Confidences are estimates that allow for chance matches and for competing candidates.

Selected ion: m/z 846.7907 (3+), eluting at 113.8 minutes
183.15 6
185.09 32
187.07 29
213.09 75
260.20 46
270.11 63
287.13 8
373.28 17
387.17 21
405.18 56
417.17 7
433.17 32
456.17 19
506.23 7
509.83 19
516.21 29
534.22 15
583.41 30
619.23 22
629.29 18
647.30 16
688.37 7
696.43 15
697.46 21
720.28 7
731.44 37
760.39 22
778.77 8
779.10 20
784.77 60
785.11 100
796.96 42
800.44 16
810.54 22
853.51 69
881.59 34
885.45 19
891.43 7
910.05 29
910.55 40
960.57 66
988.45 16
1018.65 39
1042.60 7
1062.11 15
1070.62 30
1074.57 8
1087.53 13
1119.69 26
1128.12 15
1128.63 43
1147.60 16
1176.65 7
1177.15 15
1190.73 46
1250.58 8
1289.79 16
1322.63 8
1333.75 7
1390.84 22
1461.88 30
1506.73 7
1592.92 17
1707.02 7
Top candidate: ADPDGYTILMATVATHALNPLILK - 0.99
PTMs: none | Chemical formula: C115H188N28O34S | Calculated monoisotopic mass: 2537.3563 Da | Precursor mass error: -2.4 ppm | Explained intensity: 75% | Cleavages seen: 20 of 23 | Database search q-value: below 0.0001 | Source protein: Uncharacterized protein UPF0065 (Pden_4401, A1BAC1) | Taxon: Paracoccus denitrificans | Observed mass: 2537.350 Da
Fragment assignments:
183.15 6 ?
185.09 32 internal-DP-CO
187.07 29 b2
213.09 75 internal-DP
260.20 46 y2
270.11 63 internal-PDG
287.13 8 ?
373.28 17 y3
387.17 21 ?
405.18 56 ?
417.17 7 ?
433.17 32 internal-PDGY
456.17 19 b5
506.23 7 ?
509.83 19 y9++
516.21 29 ?
534.22 15 internal-PDGYT
583.41 30 y5
619.23 22 b6
629.29 18 ?
647.30 16 internal-PDGYTI
688.37 7 ?
696.43 15 ?
697.46 21 y6
720.28 7 b7
731.44 37 y14++
760.39 22 ?
778.77 8 ?
779.10 20 ?
784.77 60 y22+++
785.11 100 y22+++ iso1
796.96 42 y15++
800.44 16 ?
810.54 22 y7
853.51 69 y16++
881.59 34 y8
885.45 19 ?
891.43 7 ?
910.05 29 y17++
910.55 40 y17++ iso1
960.57 66 y18++
988.45 16 ?
1018.65 39 y9
1042.60 7 ?
1062.11 15 y20-NH3++
1070.62 30 y20++
1074.57 8 ?
1087.53 13 ?
1119.69 26 y10
1128.12 15 y21++
1128.63 43 ?
1147.60 16 ?
1176.65 7 y22++
1177.15 15 y22++ iso1
1190.73 46 y11
1250.58 8 ?
1289.79 16 y12
1322.63 8 ?
1333.75 7 ?
1390.84 22 y13
1461.88 30 y14
1506.73 7 ?
1592.92 17 y15
1707.02 7 ?

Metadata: Sample source (organism): Paracoccus denitrificans SD1. Sample details: material: cells. The proteins underwent trypsin digestion. Fragmentation: HCD; instrument: Orbitrap Exploris 480.